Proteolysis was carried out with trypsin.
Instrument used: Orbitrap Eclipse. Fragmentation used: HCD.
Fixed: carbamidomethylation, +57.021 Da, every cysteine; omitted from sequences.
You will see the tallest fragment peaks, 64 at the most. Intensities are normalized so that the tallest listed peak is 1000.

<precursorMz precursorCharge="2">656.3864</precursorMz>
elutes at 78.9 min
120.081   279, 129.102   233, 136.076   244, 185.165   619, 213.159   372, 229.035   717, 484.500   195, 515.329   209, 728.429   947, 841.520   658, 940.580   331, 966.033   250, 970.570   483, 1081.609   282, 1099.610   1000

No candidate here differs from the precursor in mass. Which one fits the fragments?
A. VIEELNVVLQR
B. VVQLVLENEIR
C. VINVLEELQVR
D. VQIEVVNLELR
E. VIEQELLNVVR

Result: A, VIEELNVVLQR. The counts of b and y ions that match are 6 for A, 0 for B, 3 for C, 0 for D and 3 for E.

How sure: 0.99
Peak identities: {"515.329": "y4+", "728.429": "y6+", "841.520": "y7+", "970.570": "y8+", "1099.610": "y9+", "213.159": "b2+", "1081.609": "y9-H2O+", "185.165": "a2+"}